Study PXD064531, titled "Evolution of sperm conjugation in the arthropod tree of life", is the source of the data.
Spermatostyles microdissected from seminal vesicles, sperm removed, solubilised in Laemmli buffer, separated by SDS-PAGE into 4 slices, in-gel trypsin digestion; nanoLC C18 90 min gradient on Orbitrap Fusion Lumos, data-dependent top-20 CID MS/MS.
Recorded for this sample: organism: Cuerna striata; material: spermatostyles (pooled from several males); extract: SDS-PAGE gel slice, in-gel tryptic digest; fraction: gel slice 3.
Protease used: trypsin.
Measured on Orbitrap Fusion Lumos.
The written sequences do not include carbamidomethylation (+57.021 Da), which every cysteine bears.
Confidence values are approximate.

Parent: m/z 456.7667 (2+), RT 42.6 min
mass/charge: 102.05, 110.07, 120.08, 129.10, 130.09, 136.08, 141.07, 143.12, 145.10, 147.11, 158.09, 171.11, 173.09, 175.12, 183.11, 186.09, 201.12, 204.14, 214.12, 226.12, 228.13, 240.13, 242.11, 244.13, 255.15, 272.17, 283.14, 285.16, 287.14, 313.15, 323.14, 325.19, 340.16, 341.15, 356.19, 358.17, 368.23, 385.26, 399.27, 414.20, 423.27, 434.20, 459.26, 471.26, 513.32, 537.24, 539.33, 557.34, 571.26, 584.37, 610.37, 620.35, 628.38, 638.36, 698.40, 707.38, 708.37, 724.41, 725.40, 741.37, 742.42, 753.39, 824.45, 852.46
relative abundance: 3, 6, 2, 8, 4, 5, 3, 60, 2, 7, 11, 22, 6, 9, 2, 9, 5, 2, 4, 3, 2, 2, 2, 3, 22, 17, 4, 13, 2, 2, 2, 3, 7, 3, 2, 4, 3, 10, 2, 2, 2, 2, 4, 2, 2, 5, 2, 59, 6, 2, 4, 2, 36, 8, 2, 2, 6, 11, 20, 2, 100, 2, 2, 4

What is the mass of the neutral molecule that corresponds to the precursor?
The calculation (m/z − 1.00728) × 2 returns 911.519 Da.

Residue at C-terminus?
Arginine (R).

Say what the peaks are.
y1 +R (175.12), y2 +P (272.17), y3 +L (385.26), y5 +TA (557.34), y6 +A (628.38), y7 +N (742.42), b2 +AV (171.11), b3 +N (285.16), b4 +A (356.19), y1-NH3 (158.09), y2-NH3 (255.15), y3-NH3 (368.23), y5-H2O (539.33), y6-H2O (610.37), y7-H2O (724.41), y7-NH3 (725.40), a2 (143.12), int. AT-CO (145.10), int. AT (173.09), int. NA (186.09), int. VN (214.12), int. ATA-H2O (226.12), int. ATA (244.13), int. NAT (287.14), int. NATA (358.17)

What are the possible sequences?
AVNATALPR, very strong, 99%

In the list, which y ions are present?
y1, y2, y3, y5, y6 and y7.

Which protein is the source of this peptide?
T-complex protein 1 subunit theta (g.20738, A0A1B6FCW8, Cuerna arida), residues 327 to 335.

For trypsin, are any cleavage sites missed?
None were missed.